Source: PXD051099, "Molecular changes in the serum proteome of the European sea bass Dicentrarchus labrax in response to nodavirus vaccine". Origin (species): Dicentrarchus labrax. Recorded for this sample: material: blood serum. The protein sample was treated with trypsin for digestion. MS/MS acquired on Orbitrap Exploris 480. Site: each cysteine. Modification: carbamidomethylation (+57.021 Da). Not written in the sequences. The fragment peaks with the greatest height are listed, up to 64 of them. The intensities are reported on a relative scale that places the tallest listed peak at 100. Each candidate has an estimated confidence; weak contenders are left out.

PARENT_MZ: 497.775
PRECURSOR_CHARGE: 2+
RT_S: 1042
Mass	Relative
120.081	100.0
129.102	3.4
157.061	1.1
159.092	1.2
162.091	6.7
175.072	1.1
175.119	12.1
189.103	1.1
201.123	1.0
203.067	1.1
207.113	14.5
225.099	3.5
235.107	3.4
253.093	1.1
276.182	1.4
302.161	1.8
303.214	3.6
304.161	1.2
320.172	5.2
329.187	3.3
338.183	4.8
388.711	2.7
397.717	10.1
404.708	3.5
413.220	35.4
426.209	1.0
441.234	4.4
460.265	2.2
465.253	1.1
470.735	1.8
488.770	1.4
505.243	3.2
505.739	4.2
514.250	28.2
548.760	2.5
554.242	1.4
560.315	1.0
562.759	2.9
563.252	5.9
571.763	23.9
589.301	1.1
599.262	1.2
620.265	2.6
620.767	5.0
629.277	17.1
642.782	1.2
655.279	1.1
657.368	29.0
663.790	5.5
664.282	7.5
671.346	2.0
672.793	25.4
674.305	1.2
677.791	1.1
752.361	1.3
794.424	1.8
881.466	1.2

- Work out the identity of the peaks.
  [(175.119, "y1+"), (303.214, "y2+"), (560.315, "y4+"), (657.368, "y5+"), (329.187, "y5++"), (794.424, "y6+"), (397.717, "y6++"), (881.466, "y7+"), (441.234, "y7++"), (201.123, "b2+"), (338.183, "b3+"), (388.711, "y6-H2O++"), (320.172, "b3-H2O+"), (488.770, "precursor-H2O++")]

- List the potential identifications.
  * ISHPQEKR - 99%

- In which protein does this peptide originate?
  Alpha-2-macroglobulin (LOC127362165, A0A8P4G730), residues 341 to 348 (not unique: other genes encoding it, 5).

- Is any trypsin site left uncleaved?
  Total missed: 1 (after K7).

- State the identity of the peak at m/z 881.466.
  m/z 881.466 is assigned as y7+, that is, the last 7 residues (SHPQEKR), charge 1+.